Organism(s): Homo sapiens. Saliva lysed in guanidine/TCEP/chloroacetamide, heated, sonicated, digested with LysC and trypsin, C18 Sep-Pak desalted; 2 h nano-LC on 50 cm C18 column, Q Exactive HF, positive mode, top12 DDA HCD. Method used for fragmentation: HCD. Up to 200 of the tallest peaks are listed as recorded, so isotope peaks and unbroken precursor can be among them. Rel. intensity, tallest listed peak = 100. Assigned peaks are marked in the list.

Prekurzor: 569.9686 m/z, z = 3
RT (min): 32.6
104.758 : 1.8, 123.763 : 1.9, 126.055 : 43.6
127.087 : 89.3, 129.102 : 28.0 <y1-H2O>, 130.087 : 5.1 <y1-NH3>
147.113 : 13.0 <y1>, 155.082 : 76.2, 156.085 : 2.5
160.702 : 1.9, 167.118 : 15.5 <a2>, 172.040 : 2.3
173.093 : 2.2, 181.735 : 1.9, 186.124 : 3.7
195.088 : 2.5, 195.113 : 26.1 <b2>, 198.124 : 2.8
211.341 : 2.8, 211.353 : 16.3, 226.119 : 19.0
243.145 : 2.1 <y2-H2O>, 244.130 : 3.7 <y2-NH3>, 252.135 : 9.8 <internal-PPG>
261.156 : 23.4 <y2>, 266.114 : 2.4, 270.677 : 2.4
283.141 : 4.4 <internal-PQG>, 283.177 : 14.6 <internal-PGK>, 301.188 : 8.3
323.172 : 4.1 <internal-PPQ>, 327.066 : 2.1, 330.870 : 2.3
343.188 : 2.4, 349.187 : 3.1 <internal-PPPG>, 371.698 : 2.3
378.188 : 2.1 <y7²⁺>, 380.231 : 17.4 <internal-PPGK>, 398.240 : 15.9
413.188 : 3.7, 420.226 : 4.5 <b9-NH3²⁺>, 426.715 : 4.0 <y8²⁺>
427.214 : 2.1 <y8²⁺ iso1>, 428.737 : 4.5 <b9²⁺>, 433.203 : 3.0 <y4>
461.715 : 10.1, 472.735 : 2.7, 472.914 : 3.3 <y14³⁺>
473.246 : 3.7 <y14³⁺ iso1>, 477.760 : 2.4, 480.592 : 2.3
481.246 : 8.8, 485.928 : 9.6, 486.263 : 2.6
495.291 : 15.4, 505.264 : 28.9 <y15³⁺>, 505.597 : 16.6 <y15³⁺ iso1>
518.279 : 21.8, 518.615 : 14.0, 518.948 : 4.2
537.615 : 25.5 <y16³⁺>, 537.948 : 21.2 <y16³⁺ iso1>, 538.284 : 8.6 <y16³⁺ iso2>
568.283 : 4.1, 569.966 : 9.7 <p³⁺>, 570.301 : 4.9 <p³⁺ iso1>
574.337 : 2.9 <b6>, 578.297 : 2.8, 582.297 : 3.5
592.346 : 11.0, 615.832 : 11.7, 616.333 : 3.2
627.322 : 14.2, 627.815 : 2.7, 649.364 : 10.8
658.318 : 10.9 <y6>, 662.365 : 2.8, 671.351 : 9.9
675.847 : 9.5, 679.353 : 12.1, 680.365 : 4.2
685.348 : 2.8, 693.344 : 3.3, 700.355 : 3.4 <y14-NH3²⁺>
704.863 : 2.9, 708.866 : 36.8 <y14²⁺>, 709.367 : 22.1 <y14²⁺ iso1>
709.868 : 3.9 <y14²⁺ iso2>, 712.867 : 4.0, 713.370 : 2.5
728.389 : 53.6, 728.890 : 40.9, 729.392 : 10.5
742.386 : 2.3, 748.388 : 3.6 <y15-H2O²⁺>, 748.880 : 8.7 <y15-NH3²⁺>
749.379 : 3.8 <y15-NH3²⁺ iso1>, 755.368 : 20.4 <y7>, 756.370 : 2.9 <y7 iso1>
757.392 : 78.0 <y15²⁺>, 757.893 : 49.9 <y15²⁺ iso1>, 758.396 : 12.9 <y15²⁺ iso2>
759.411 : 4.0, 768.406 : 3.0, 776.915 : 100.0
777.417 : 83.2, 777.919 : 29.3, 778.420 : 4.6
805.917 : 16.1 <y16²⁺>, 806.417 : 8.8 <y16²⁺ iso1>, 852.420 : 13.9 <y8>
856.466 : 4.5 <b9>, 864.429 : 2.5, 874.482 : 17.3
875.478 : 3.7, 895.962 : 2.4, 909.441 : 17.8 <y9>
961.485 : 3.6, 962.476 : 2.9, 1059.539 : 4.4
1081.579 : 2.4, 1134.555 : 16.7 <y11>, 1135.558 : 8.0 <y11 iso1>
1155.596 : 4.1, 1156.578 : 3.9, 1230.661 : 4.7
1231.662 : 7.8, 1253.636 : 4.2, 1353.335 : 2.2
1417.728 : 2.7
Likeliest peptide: PPPPGKPQGPPPQGDNK (prob. 98%)
Modifications: none
Molecular formula: C76H118N22O23
Precursor mass error: +5.8 ppm
Share of listed intensity explained: 42%
Protein: Basic salivary proline-rich protein 2 (PRB2, P02812)
Taxon: Homo sapiens
Measured neutral mass: 1706.884 Da
Order not fixed by the main ion series: P4-K6, P7-Q8, P12-Q13, G14-D15